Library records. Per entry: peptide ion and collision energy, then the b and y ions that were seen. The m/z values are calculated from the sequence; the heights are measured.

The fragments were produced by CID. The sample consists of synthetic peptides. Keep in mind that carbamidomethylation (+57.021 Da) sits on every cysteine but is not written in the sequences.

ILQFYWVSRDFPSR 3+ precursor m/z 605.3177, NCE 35
175.119 1 y1
180.106 1 y3²⁺
227.175 67 b2
253.640 1 y4²⁺
262.151 1 y2
311.153 3 y5²⁺
355.234 48 b3
359.204 44 y3
389.204 33 y6²⁺
432.720 55 y7²⁺
482.254 28 y8²⁺
502.302 17 b4
506.272 38 y4
575.294 54 y9²⁺
597.327 34 b9²⁺
621.299 96 y5
654.840 39 b10²⁺
656.825 124 y10²⁺
665.366 15 b5
728.375 31 b11²⁺
730.359 446 y11²⁺
776.901 1 b12²⁺
777.400 2 y6
794.389 999 y12²⁺
820.417 1 b13²⁺
850.931 103 y13²⁺
851.445 103 b6
864.432 1 y7
950.513 12 b7
963.501 1 y8
1037.546 4 b8
1193.647 1 b9
1308.674 5 b10
1455.742 1 b11

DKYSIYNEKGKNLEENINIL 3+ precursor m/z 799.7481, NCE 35
244.129 12 b2
245.186 16 y2
304.158 1 b5²⁺
359.229 9 y3
407.193 22 b3
442.711 3 b7²⁺
472.313 6 y4
494.225 13 b4
507.232 5 b8²⁺
571.280 8 b9²⁺
586.356 6 y5
599.791 9 b10²⁺
600.335 10 y10²⁺
607.309 34 b5
628.846 8 y11²⁺
663.838 29 b11²⁺
692.893 20 y12²⁺
715.398 15 y6
720.859 27 b12²⁺
770.372 25 b6
777.402 29 b13²⁺
814.436 8 y14²⁺
841.923 99 b14²⁺
844.441 9 y7
884.415 13 b7
895.968 52 y15²⁺
906.444 62 b15²⁺
952.510 20 y16²⁺
957.525 7 y8
963.466 86 b16²⁺
996.026 58 y17²⁺
1013.457 32 b8
1020.008 411 b17²⁺
1071.568 7 y9
1077.029 999 b18²⁺
1077.557 999 y18²⁺
1133.571 211 b19²⁺
1141.552 13 b9
1141.605 13 y19²⁺
1198.574 3 b10
1199.663 3 y10
1256.684 6 y11
1326.669 1 b11
1384.779 2 y12
1440.712 1 b12
1513.822 1 y13
1553.796 1 b13
1627.865 1 y14
1682.838 1 b14

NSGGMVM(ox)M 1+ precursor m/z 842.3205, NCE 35
259.104 3 b3
297.094 413 y2
316.125 28 b4
396.162 633 y3
447.166 217 b5
527.203 128 y4
546.234 999 b6
584.224 199 y5
641.246 681 y6
693.269 689 b7
728.278 431 y7

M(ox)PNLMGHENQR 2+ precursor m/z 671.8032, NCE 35
245.095 56 b2
303.178 37 y2
342.165 70 y5²⁺
359.138 145 b3
399.175 9 b7²⁺
417.220 281 y3
436.196 49 y7²⁺
472.222 180 b4
492.738 85 y8²⁺
546.263 185 y4
549.759 999 y9²⁺
598.285 201 y10²⁺
603.263 205 b5
660.284 124 b6
683.322 184 y5
740.343 575 y6
797.343 77 b7
871.384 479 y7
926.386 118 b8
984.468 360 y8
1040.429 50 b9
1098.511 100 y9
1168.487 108 b10
1195.564 11 y10